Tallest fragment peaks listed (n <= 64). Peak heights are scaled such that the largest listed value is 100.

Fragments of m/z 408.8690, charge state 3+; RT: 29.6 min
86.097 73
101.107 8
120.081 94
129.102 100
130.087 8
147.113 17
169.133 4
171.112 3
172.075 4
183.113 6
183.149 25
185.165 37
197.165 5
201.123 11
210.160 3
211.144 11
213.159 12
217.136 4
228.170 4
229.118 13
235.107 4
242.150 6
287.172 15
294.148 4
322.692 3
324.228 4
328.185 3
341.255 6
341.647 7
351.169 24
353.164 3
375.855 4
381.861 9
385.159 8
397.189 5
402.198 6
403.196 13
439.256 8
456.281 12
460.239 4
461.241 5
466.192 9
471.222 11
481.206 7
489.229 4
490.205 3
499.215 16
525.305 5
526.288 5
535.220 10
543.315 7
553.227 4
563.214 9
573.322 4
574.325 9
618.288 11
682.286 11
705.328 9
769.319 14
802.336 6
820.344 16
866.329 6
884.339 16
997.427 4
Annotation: 129.102 y_1-H2O, 120.081 immonium F, 86.097 immonium L/I, 185.165 internal VL-CO, 351.169 y_3, 147.113 y_1, 499.215 y_9 2+, 884.339 y_8, 820.344 y_8-CH4SO, 287.172 y_3-CH4SO, 769.319 y_7, 229.118 internal LD, 403.196 parent-NH3 3+, 213.159 internal VL, 456.281 b_4, 211.144 b_2-NH3, 471.222 y_5-CH4SO, 682.286 y_6, 201.123 internal LD-CO, 618.288 y_6-CH4SO, 535.220 y_5, 101.107 a_1, 130.087 y_1-NH3, 439.256 b_4-NH3, 385.159 y_7 2+, 341.647 y_6 2+, 543.315 b_5, 341.255 b_3, 866.329 y_8-H2O, 526.288 b_5-NH3, 525.305 b_5-H2O, 228.170 b_2, 235.107 internal SF, 294.148 y_2, 997.427 y_9, 324.228 b_3-NH3, 328.185 internal VLD, 210.160 b_2-H2O, 353.164 y_7-CH4SO 2+
Leading candidate: KVLDSFSN(-17.03)GM(+15.99)K, 0.75
Measured neutral mass: 1223.585 Da

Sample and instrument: Material from Bos taurus was analysed. Conditions of this sample: strain: German Holstein; material: kidney cortex and medulla; medium: total mixed ration, 15% crude protein. Cleavage enzyme: trypsin. The data come from Q Exactive HF.